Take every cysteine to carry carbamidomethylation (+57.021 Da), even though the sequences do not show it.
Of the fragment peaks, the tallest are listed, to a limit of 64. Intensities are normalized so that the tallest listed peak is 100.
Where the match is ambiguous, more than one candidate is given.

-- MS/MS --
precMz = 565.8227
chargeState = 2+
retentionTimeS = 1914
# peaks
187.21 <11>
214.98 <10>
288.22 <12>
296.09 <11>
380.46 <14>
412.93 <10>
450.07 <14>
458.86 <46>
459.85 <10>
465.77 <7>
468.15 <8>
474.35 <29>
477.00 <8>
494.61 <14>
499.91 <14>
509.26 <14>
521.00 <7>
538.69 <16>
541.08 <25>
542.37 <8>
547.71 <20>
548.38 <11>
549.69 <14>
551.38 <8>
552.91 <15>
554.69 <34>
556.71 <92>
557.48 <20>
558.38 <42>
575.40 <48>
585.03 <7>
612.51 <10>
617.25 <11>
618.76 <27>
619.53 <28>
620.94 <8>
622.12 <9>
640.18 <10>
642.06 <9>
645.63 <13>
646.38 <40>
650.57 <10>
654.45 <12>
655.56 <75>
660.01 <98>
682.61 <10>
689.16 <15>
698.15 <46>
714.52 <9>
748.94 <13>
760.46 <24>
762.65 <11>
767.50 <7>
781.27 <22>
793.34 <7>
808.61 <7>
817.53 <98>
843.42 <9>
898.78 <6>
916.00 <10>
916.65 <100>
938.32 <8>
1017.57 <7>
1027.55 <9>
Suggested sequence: LTVGNATWLR 99%
Formula: C51H83N15O14 | Mass error: +5.7 ppm | Matched intensity: 41% | Cleavages seen: 8 of 9 | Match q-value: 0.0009 | Measured neutral mass: 1129.631 Da
Peak assignments:
* 187.21 = a2
* 288.22 = y2
* 458.86 = y8 2+
* 474.35 = y3
* 556.71 = prec-H2O 2+
* 558.38 = y4-NH3
* 575.40 = y4
* 646.38 = y5
* 760.46 = y6
* 817.53 = y7
* 843.42 = b8
* 916.65 = y8
* 1017.57 = y9

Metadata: The analysed material came from Lactiplantibacillus plantarum WCFS1. Cleaved with trypsin. Acquisition: CID on LTQ Orbitrap. MS2 resolution: low (0.5 m/z tolerance).